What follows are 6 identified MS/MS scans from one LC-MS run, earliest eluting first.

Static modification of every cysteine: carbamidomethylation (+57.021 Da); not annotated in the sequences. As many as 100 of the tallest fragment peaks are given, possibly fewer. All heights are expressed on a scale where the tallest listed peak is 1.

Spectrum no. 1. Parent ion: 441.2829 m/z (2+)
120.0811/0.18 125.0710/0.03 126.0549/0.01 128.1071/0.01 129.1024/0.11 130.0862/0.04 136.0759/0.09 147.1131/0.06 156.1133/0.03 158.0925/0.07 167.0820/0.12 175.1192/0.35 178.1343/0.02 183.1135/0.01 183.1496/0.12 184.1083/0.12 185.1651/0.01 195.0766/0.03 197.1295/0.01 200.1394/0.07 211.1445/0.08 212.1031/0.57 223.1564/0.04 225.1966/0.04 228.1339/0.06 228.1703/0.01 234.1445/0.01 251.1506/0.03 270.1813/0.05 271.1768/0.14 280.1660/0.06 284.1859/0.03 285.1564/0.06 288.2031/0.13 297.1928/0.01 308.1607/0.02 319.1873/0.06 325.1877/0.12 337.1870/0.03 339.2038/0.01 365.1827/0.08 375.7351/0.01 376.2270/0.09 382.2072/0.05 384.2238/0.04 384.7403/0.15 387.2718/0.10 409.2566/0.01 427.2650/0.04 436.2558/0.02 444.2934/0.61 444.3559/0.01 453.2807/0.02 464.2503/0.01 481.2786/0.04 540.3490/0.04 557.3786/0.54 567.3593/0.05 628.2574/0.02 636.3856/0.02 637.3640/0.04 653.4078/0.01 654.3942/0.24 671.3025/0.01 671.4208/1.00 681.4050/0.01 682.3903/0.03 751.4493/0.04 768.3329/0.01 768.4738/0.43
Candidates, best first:
* IPNLGVLR (prob. 99%)
Peak assignments: y6+ 671.4208, y4+ 444.2934, internal PN 212.1031, y5+ 557.3786, y7+ 768.4738, y1+ 175.1192, y6-NH3+ 654.3942, y7++ 384.7403, y2-NH3+ 271.1768, y2+ 288.2031, b3+ 325.1877, a2+ 183.1496, internal PN-CO 184.1083, y3+ 387.2718, y7-NH3++ 376.2270, b2+ 211.1445, y1-NH3+ 158.0925, internal NL-CO 200.1394, internal NL 228.1339, internal NLG 285.1564, internal PNLG 382.2072, internal LGV 270.1813, y7-NH3+ 751.4493, y5-NH3+ 540.3490, y4-NH3+ 427.2650, internal NLGV 384.2238, internal PNLGV 481.2786, b3-NH3+ 308.1607, a3+ 297.1928

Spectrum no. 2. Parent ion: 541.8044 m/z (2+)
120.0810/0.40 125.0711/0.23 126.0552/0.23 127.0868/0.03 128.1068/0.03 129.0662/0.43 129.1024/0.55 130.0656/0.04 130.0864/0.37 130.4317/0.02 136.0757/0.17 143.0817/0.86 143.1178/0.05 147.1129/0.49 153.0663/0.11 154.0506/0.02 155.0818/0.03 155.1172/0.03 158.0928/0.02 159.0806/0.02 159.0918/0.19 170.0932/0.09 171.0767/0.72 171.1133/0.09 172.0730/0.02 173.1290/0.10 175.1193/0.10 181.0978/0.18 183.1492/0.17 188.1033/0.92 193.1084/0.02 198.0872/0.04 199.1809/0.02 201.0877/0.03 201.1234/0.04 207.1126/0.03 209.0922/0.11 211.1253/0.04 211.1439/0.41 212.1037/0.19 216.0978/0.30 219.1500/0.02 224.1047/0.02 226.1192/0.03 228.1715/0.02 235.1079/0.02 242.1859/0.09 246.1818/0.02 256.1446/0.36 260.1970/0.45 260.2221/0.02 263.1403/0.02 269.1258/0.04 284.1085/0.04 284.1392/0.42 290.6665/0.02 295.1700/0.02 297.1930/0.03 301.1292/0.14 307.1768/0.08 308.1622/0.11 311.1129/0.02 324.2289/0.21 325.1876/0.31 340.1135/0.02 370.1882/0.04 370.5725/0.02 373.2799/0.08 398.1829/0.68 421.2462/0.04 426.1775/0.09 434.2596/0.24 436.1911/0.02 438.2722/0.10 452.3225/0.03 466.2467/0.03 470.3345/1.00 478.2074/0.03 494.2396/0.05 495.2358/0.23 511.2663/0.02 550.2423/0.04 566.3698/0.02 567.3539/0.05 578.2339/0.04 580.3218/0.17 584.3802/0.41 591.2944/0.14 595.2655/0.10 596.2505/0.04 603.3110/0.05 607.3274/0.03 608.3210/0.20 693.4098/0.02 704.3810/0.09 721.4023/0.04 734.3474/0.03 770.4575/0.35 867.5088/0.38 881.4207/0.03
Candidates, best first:
* NTPWNPLLK (prob. 99%)
Peak assignments: y4+ 470.3345, a2+ 188.1033, internal PWN 398.1829, y1-H2O+ 129.1024, y1+ 147.1129, y2+ 260.1970, y5+ 584.3802, y7+ 867.5088, y1-NH3+ 130.0864, y6+ 770.4575, internal NPL 325.1876, b2+ 216.0978, y7++ 434.2596, internal PWNP 495.2358, internal PLL 324.2289, internal PWNPL 608.3210, imm W 159.0918, b5-H2O+ 595.2655, internal NPLL 438.2722, y2-H2O+ 242.1859, y3+ 373.2799, y5-NH3+ 567.3539, b2-H2O+ 198.0872, internal PWNPLL 721.4023, b5-NH3+ 596.2505, y4-H2O+ 452.3225, internal WNPL 511.2663

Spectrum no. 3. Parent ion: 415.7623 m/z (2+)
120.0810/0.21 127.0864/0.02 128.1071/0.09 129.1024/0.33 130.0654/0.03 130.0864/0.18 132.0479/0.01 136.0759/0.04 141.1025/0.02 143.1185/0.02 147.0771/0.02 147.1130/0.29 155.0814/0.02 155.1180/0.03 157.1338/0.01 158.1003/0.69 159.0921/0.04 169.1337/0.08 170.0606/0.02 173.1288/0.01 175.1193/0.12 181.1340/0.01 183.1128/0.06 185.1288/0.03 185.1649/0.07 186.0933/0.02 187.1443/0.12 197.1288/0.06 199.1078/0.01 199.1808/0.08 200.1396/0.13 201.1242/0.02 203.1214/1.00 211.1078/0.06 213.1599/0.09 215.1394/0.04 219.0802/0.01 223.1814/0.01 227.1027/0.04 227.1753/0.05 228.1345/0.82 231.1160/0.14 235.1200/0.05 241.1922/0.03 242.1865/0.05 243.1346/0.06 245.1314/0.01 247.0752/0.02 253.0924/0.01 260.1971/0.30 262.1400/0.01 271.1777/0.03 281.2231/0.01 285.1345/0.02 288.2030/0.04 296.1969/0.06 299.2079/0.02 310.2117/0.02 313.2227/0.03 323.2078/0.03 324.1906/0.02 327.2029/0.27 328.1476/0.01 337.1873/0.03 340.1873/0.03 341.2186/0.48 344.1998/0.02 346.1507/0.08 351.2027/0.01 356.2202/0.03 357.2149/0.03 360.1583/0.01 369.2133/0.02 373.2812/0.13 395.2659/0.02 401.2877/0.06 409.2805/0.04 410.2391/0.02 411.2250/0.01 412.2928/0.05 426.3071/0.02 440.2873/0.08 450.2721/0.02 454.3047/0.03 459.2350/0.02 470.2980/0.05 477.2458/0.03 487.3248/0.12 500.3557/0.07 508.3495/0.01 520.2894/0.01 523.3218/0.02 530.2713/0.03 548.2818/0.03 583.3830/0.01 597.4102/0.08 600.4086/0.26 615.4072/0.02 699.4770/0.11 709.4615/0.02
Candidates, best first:
* MVLNLLK (prob. 99%)
Peak assignments: a2+ 203.1214, internal LNL 341.2186, y1-H2O+ 129.1024, y2+ 260.1971, y1+ 147.1130, internal VLN 327.2029, y5+ 600.4086, y1-NH3+ 130.0864, b2+ 231.1160, y3+ 373.2812, y4+ 487.3248, y6+ 699.4770, internal VLNL 440.2873, y4-NH3+ 470.2980, y2-H2O+ 242.1865, internal LNLL 454.3047, b3+ 344.1998, y5-NH3+ 583.3830
Probable second peptide in the scan: HPELAVPVILR/3 at m/z 415.26, with y1+ 175.1193, b2+ 235.1200, y2+ 288.2030, y3+ 401.2877, b4+ 477.2458, y4+ 500.3557, b5+ 548.2818, y5+ 597.4102

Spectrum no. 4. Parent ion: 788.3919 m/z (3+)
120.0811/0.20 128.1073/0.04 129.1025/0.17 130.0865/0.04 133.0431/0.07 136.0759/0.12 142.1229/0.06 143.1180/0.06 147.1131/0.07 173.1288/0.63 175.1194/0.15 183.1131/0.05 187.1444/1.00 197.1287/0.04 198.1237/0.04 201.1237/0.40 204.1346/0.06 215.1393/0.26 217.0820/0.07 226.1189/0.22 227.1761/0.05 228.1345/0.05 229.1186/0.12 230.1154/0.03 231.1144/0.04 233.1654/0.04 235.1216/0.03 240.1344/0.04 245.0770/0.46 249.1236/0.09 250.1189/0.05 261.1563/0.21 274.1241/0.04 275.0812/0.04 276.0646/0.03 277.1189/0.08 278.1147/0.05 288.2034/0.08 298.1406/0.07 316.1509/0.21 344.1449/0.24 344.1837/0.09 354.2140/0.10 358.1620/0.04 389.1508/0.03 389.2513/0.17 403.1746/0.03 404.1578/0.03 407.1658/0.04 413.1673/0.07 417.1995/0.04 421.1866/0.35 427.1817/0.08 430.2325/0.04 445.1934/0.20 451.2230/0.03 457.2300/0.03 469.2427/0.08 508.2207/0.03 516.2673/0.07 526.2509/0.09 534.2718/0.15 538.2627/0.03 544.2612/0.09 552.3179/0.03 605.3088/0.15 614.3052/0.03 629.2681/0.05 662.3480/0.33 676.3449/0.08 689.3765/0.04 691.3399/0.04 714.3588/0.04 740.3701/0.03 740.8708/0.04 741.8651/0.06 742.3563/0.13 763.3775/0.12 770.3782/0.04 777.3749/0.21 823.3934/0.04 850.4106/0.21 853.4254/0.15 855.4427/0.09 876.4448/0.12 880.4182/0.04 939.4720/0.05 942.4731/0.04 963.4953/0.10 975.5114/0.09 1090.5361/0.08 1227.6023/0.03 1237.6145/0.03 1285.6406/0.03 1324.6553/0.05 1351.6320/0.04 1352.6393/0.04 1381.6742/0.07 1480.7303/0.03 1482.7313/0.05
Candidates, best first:
* TIEFINYTGPHDVVDSADTIR (prob. 99%)
Peak assignments: a2+ 187.1444, y6+ 662.3480, b2+ 215.1393, y7+ 777.3749, imm F 120.0811, y3+ 389.2513, y1+ 175.1194, imm Y 136.0759, y8+ 876.4448, y9+ 975.5114, b3+ 344.1837, y10+ 1090.5361, y2+ 288.2034, y13+ 1381.6742, y14++ 741.8651, y12+ 1324.6553, y14+ 1482.7313, y16++ 880.4182, b2-H2O+ 197.1287, y15++ 823.3934, y13++ 691.3399, internal GPHD 407.1658, y11++ 614.3052, y11+ 1227.6023

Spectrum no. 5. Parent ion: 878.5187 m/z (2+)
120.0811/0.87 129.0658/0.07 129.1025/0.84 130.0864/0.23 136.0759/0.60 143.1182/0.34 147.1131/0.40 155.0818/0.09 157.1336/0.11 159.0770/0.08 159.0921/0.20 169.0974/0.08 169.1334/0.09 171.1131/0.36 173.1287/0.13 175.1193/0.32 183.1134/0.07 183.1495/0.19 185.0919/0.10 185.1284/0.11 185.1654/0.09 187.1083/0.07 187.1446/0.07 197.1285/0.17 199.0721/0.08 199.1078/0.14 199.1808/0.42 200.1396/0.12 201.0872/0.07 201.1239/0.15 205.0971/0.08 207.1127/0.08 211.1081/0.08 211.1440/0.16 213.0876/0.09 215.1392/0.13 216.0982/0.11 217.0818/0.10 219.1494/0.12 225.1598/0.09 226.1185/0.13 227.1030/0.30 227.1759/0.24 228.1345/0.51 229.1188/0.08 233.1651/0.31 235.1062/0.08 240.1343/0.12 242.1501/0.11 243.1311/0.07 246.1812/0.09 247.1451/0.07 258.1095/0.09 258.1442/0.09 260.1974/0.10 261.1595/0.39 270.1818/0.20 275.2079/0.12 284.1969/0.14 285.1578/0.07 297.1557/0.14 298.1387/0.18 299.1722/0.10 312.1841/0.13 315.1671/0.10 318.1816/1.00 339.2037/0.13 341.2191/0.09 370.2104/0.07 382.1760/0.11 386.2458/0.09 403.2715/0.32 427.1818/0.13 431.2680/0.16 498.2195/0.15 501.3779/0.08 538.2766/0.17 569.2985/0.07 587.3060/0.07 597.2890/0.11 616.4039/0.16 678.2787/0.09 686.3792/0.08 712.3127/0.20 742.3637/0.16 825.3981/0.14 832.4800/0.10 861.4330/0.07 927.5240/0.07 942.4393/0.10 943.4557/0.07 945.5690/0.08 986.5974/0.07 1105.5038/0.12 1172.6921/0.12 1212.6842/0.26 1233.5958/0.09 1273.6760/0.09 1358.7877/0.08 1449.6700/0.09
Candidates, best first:
* IFGILPEAEAVDLIKK (prob. 99%)
Peak assignments: b3+ 318.1816, imm F 120.0811, y1-H2O+ 129.1025, y1+ 147.1131, b2+ 261.1595, a4+ 403.2715, a2+ 233.1651, y11+ 1212.6842, y1-NH3+ 130.0864, internal PEA 298.1387, b4+ 431.2680, y5+ 616.4039, internal PEAEA 498.2195, internal GIL 284.1969, internal PEAE 427.1818, y2+ 275.2079, internal PEAEAV 597.2890, y4+ 501.3779, y9+ 986.5974

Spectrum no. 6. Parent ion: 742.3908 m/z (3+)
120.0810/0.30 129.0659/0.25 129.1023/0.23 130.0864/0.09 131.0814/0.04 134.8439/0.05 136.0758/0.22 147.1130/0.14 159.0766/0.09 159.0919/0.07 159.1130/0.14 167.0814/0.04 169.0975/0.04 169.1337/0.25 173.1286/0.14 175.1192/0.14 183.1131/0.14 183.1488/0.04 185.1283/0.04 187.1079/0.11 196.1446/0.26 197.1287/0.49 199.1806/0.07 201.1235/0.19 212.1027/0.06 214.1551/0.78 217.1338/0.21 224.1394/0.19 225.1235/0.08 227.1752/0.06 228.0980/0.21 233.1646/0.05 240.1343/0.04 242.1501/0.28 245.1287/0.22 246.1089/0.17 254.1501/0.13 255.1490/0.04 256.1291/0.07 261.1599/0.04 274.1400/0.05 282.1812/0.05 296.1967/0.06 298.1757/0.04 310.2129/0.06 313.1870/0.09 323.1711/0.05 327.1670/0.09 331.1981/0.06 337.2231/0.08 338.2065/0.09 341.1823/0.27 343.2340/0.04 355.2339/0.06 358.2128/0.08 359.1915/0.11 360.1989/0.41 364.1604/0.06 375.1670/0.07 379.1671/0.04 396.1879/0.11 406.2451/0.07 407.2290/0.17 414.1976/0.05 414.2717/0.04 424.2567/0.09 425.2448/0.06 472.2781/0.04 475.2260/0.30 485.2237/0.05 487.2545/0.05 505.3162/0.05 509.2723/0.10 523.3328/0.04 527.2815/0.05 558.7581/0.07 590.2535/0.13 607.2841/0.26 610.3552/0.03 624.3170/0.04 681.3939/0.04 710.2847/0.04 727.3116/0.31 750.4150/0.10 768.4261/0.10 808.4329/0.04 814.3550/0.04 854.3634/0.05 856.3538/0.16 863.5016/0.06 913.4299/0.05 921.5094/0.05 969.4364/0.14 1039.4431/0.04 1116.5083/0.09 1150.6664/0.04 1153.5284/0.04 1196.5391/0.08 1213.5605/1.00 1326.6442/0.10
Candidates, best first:
* QIISVSASLIPFLEHDDANR (prob. 99%)
Peak assignments: y10+ 1213.5605, a2+ 214.1551, y3+ 360.1989, y6+ 727.3116, imm F 120.0810, y4+ 475.2260, b2+ 242.1501, y10++ 607.2841, internal PF 245.1287, internal PF-CO 217.1338, internal SAS-H2O 228.0980, b2-H2O+ 224.1394, internal IS 201.1235, internal SAS 246.1089, y7+ 856.3538, internal IS-H2O 183.1131, internal SV-CO 159.1130, y8+ 969.4364, internal IS-CO 173.1286, y1+ 175.1192, y5+ 590.2535, internal SASL 359.1915, internal SV 187.1079, y11+ 1326.6442, b8-H2O+ 768.4261, internal SA 159.0766, y9+ 1116.5083, b4-H2O+ 424.2567, b3-NH3+ 338.2065, internal IPF 358.2128, b3-H2O+ 337.2231, b2-NH3+ 225.1235, y10-NH3+ 1196.5391, internal SVS-H2O 256.1291, internal II-CO 199.1806, y9++ 558.7581, b3+ 355.2339, y6++ 364.1604, internal II 227.1752, internal FL-CO 233.1646, internal PFLE 487.2545, internal SVS 274.1400, y8++ 485.2237, internal SV-H2O 169.0975, y17+++ 624.3170, y6-NH3+ 710.2847, b7-H2O+ 681.3939, internal SA-CO 131.0814, internal FL 261.1599, b6-H2O+ 610.3552

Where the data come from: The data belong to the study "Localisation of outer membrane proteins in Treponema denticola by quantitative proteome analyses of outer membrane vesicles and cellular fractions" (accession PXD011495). Sample species: Treponema denticola ATCC 35405. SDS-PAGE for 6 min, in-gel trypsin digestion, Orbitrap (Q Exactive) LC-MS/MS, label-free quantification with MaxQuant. Experimental condition: strain: ATCC 35405. The protease used was trypsin. For these measurements the instrument was Q Exactive and fragmentation was done by HCD.